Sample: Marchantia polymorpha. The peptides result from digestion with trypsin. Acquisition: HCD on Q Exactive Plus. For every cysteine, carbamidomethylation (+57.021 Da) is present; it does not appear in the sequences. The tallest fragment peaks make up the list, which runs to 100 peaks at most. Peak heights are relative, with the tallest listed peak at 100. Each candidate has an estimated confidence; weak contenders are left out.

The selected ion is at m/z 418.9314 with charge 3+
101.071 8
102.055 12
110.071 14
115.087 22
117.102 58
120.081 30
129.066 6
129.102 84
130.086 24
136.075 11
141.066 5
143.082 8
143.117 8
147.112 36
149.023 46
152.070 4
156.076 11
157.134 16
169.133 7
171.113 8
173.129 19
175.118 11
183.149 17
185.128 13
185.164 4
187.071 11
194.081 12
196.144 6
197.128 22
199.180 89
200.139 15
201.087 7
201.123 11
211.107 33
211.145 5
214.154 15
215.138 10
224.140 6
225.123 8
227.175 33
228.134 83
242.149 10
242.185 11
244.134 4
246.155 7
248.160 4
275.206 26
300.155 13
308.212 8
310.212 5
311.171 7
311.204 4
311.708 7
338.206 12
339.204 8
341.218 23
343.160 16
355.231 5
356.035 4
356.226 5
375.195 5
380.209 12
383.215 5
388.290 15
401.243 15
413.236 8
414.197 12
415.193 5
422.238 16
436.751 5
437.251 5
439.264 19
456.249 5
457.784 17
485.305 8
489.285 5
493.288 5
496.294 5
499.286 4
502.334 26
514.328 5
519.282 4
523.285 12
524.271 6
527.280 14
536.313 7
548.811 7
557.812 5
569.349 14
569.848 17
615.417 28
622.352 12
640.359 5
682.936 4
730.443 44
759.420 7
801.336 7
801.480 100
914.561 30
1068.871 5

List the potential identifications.
VQLLADINLKK
Reliability: 99%

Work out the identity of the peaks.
{"101.071": "imm(Q)", "129.102": "y_1-H2O", "130.086": "y_1-NH3", "147.112": "y_1", "200.139": "a_2", "211.107": "b_2-NH3", "228.134": "b_2", "275.206": "y_2", "300.155": "int. LAD", "308.212": "y_5++", "341.218": "b_3", "343.160": "int. DIN", "355.231": "int. QLL", "356.226": "int. NLK", "388.290": "y_3", "401.243": "y_7++", "413.236": "int. LLAD", "414.197": "int. ADIN", "457.784": "y_8++", "485.305": "y_4-NH3", "502.334": "y_4", "514.328": "y_9++", "569.349": "y_10-H2O++", "569.848": "y_10-NH3++", "615.417": "y_5", "622.352": "b_6-H2O", "640.359": "b_6", "730.443": "y_6", "801.480": "y_7", "914.561": "y_8"}

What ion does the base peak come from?
The ion y_7 accounts for m/z 801.480: the last 7 residues (ADINLKK), charge 1+.